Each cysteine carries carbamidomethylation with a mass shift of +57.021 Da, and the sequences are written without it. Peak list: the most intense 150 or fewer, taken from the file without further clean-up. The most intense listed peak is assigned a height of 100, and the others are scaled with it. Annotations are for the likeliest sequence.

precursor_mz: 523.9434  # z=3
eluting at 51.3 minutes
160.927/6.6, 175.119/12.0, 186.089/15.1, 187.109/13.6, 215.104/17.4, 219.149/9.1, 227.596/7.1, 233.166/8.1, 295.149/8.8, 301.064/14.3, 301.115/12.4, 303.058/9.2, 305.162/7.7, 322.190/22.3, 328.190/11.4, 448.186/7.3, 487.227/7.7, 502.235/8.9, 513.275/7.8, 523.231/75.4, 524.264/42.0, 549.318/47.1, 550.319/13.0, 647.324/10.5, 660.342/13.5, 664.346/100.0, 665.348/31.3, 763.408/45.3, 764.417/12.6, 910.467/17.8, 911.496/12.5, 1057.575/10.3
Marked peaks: y1 (175.119), y2 (322.190), y4 (549.318), y5 (664.346), y6 (763.408), y7 (910.467), b2 (186.089), b3 (301.115), b5 (513.275), b6 (660.342), y2-NH3 (305.162), y5-NH3 (647.324), int DV-CO (187.109), int DV (215.104), int DVL (328.190), y4 13C (550.319), y5 13C (665.348), y6 13C (764.417)
Putative peptide: GQDVLFFVDNIFR [near certain, 99%]
Modified residues: none
Formula: C74H108N18O20
Calculated monoisotopic mass: 1568.7987 Da
Mass error: +6.1 ppm
Share of listed intensity explained: 64%
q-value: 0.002
Protein match: ATP synthase subunit beta (atpD, A0A1I4AJR2)
Location: 253-265
Organism: Methylocapsa palsarum
Residues whose order the peaks leave open: G1-Q2, V4-L5, N10-I11

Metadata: The study's record names Methylocystis rosea SV97 and Methylocapsa palsarum. Sample details: strain: MG08; material: cells from filter culture. Digestion of the proteins employed trypsin. Data were collected with HCD fragmentation on Orbitrap Exploris 480.